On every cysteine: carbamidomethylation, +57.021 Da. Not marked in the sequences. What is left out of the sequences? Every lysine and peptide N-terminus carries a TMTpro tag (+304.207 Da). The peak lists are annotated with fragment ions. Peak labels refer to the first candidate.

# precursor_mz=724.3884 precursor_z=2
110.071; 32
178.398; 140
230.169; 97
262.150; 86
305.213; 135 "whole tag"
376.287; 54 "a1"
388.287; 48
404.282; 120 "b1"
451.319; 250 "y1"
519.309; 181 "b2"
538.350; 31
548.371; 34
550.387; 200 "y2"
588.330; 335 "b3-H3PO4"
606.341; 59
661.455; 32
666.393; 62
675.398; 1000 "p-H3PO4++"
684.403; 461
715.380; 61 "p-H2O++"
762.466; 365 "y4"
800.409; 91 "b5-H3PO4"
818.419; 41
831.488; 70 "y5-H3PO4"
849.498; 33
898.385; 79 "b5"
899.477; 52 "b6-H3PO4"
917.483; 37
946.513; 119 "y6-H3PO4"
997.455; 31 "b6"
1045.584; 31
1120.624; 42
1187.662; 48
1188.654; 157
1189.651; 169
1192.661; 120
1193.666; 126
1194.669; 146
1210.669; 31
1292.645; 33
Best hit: VDS[+79.9663]PDVK (prob. 0.99)
Theoretical neutral mass: 1446.7617 Da; Matched intensity: 60%; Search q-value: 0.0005; From protein: Hepatoma-derived growth factor-related protein 2 (HDGFL2, Q7Z4V5); Taxon: Homo sapiens; Neutral mass: 1446.762 Da; Order not shown by the fragments: P4-D5

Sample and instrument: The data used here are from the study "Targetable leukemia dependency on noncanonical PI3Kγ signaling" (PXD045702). The analysed material came from Homo sapiens. Peptides were produced with trypsin as the protease. Measured on Orbitrap Fusion Lumos (HCD).